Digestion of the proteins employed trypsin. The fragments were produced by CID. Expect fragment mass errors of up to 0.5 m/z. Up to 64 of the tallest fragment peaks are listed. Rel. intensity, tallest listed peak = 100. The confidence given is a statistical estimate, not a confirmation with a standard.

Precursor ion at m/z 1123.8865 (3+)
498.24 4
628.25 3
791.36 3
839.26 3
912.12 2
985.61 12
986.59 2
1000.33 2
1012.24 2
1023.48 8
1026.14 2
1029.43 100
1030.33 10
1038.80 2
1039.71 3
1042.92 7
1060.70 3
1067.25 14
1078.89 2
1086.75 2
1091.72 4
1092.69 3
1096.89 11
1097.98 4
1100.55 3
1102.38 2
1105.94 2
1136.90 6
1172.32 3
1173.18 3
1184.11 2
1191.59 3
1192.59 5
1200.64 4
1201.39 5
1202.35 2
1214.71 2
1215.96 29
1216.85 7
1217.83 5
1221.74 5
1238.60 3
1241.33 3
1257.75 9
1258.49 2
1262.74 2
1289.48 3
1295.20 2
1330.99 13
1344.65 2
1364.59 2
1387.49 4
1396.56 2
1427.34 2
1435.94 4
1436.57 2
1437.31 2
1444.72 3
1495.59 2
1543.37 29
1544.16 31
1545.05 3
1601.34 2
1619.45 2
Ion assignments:
m/z 498.24: y_4
m/z 1029.43: b_18-H2O++ or y_27+++
m/z 1067.25: y_28+++
m/z 1257.75: y_22++
m/z 1330.99: y_23++
m/z 1444.72: y_25++
m/z 1544.16: y_27++
Proposed peptide: GIIPTNLFLQ(+0.98)DEDEDEDELAGKSPEDLPLR 30% or GIIPTNLFLQDEDEDEDELAGKSPEDLPLR picked at isotope +1 5%
Precursor neutral mass: 3368.638 Da